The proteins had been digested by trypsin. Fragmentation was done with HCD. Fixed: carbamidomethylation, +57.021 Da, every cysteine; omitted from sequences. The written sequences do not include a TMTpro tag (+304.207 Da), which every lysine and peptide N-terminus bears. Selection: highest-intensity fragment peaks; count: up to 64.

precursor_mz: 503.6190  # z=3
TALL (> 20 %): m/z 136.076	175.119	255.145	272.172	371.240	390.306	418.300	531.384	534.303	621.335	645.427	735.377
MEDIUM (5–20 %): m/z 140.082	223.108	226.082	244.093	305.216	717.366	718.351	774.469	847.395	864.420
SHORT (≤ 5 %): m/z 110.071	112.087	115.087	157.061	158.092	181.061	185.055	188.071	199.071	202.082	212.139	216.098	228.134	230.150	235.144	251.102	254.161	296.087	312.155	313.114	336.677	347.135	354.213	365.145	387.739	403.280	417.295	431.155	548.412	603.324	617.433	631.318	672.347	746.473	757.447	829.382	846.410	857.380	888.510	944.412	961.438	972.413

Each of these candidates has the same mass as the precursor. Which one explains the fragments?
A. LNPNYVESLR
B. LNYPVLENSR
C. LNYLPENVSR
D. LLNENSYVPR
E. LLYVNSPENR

Choice D, LLNENSYVPR.

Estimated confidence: near certain, 99%
Fragment assignments:
| m/z | ion |
|---|---|
| 112.087 | immonium R-NH3 |
| 136.076 | immonium Y |
| 158.092 | y1-NH3 |
| 175.119 | y1 |
| 202.082 | int NS |
| 216.098 | int NE-CO |
| 223.108 | int SY-CO |
| 226.082 | int NE-H2O |
| 228.134 | int LN |
| 244.093 | int NE |
| 251.102 | int SY |
| 254.161 | y2-H2O |
| 255.145 | y2-NH3 |
| 272.172 | y2 |
| 305.216 | tag ion |
| 347.135 | int NSY-H2O |
| 354.213 | y3-NH3 |
| 365.145 | int NSY |
| 371.240 | y3 |
| 390.306 | a1 |
| 418.300 | b1 |
| 531.384 | b2 |
| 534.303 | y4 |
| 603.324 | y5-H2O |
| 617.433 | a3 |
| 621.335 | y5 |
| 645.427 | b3 |
| 717.366 | y6-H2O |
| 718.351 | y6-NH3 |
| 735.377 | y6 |
| 746.473 | a4 |
| 757.447 | b4-NH3 |
| 774.469 | b4 |
| 846.410 | y7-H2O |
| 847.395 | y7-NH3 |
| 864.420 | y7 |
| 888.510 | b5 |
| 961.438 | y8-NH3 |